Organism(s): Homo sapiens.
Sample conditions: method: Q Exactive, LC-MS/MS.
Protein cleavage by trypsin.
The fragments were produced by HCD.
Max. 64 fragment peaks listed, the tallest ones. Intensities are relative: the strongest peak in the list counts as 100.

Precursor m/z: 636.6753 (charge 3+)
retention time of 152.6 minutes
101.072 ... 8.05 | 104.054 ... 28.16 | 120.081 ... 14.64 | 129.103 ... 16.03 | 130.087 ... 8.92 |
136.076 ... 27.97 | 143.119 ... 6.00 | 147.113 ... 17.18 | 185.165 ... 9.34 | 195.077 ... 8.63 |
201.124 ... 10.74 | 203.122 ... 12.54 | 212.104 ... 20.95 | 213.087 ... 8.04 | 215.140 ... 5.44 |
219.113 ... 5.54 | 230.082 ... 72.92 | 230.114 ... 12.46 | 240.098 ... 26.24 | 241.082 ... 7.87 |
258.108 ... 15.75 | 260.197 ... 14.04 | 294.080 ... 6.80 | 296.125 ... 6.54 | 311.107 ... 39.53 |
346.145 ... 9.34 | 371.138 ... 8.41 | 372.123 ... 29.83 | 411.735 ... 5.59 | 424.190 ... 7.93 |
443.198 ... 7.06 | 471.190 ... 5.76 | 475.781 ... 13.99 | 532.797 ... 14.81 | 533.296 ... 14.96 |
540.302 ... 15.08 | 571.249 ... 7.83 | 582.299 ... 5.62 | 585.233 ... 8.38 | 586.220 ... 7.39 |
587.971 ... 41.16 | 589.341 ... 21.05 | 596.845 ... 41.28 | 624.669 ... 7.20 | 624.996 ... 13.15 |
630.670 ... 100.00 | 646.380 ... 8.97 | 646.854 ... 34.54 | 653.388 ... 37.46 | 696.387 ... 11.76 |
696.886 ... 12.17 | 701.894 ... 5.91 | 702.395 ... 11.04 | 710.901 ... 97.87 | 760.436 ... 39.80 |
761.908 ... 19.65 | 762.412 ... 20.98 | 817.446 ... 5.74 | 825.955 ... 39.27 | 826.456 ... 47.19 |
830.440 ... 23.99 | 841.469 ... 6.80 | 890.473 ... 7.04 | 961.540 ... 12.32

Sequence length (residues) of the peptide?
Peptide length = 16 residues.

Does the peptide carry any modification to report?
None.

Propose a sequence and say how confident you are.
- QEMVDIIETVYRGARK, very strong

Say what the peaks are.
101.07 = a1 | 104.05 = immonium M | 129.10 = y1-H2O | 130.09 = y1-NH3 | 136.08 = immonium Y | 147.11 = y1 | 201.12 = TV internal | 230.11 = a2 | 240.10 = b2-H2O | 241.08 = b2-NH3 | 258.11 = b2 | 346.15 = MVD internal | 371.14 = b3-H2O | 372.12 = b3-NH3 | 471.19 = b4-NH3 | 475.78 = y8 2+ | 540.30 = y9 2+ | 585.23 = b5-H2O | 586.22 = b5-NH3 | 596.85 = y10 2+ | 630.67 = p-H2O 3+ | 653.39 = y11 2+ | 701.89 = y12-H2O 2+ | 710.90 = y12 2+ | 760.44 = y13 2+ | 817.45 = y14-NH3 2+ | 825.96 = y14 2+ | 826.46 = y14 2+ M+1 | 890.47 = y15 2+

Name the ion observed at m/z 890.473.
Assignment for m/z 890.473: y15 2+, i.e. the last 15 residues (EMVDIIETVYRGARK), charge 2+.